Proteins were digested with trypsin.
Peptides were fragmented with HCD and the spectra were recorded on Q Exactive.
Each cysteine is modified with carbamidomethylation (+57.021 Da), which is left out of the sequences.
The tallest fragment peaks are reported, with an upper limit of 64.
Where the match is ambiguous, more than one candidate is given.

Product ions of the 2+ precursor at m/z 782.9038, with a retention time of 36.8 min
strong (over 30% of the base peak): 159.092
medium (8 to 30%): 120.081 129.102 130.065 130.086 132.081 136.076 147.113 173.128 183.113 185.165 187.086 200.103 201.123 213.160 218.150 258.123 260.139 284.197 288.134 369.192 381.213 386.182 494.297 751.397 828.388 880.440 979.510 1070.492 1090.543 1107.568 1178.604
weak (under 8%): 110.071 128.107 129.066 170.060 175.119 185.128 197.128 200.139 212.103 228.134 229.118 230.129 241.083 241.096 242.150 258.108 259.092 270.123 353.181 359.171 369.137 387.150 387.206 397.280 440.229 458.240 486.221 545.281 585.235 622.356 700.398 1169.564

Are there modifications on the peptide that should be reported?
No.

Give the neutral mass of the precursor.
A neutral mass of 1563.793 Da follows from (m/z − 1.00728) × 2.

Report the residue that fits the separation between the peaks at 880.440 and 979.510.
With a residue mass of 99.068, valine (V) matches the gap of 99.070.

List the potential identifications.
{"VTWAQVEEQLYAK": 0.99}

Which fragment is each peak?
159.092 is immonium W; 136.076 is immonium Y; 369.192 is b3-H2O+; 381.213 is y3+; 129.102 is y1-H2O+; 880.440 is y7+; 1178.604 is y10+; 147.113 is y1+; 979.510 is y8+; 173.128 is a2+; 201.123 is b2+; 218.150 is y2+; 288.134 is internal-TW; 258.123 is internal-WA; 1090.543 is y9-NH3+; 260.139 is internal-TW-CO; 183.113 is b2-H2O+; 386.182 is internal-WAQ; 200.103 is internal-AQ; 751.397 is y6+; 1107.568 is y9+; 494.297 is y4+; 130.086 is y1-NH3+; 230.129 is internal-WA-CO; 622.356 is y5+; 200.139 is y2-H2O+; 228.134 is internal-QV; 387.150 is internal-EEQ; 258.108 is internal-EQ; 440.229 is b4-H2O+; 458.240 is b4+; 545.281 is y9-H2O++; 229.118 is internal-VE; 359.171 is internal-TWA; 270.123 is internal-TW-H2O; 486.221 is internal-QVEE; 242.150 is internal-QL; 259.092 is internal-EE; 387.206 is b3+; 241.083 is internal-EE-H2O